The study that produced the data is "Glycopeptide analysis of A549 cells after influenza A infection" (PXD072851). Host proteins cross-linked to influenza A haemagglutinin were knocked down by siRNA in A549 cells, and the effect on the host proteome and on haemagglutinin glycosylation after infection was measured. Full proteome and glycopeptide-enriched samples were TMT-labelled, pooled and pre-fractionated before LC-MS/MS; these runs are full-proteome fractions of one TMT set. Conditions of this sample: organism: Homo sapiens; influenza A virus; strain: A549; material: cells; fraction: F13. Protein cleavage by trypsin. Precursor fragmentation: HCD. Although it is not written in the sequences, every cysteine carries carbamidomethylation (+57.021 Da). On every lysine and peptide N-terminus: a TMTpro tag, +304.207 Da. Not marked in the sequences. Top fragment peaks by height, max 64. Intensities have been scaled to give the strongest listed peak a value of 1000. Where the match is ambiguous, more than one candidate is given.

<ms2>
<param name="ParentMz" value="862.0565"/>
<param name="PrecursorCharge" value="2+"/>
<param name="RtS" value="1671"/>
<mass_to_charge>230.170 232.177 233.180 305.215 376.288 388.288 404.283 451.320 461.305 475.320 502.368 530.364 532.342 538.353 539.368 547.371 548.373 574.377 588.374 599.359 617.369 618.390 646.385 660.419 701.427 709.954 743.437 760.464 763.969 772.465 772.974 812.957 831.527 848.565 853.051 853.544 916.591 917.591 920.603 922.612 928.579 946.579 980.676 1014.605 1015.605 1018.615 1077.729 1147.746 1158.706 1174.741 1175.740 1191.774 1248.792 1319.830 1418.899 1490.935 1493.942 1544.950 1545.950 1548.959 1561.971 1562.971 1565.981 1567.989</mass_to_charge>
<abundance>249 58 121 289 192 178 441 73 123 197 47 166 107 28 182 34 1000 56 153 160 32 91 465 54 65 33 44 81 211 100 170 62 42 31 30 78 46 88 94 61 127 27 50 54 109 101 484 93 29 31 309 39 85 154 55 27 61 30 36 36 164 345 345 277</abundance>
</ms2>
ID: VAGNPKPK
Confidence in the match: 0.99
Other candidates: none found
Molecular formula: C60[13C]21H138N14[15N]6O19 | Mass error: +0.6 ppm | Matched intensity: 56% | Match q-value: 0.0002 | From protein: Palladin (PALLD, Q8WX93) | Location: 1024-1031 | Order taken from the database: none
Matched peaks: intact tag (305.215), a1 (376.288), b1 (404.283), y1 (451.320), b2 (475.320), y2-H2O (530.364), b3 (532.342), y4++ (539.368), y2 (548.373), b6++ (588.374), a4 (618.390), b4 (646.385), y7++ (660.419), internal GNPK (701.427), b5 (743.437), parent-H2O++ (853.051), parent-NH3++ (853.544), y3 (980.676), y4 (1077.729), a6 (1147.746), b6-NH3 (1158.706), y5-NH3 (1174.741), b6 (1175.740), y5 (1191.774), y6 (1248.792), y7 (1319.830)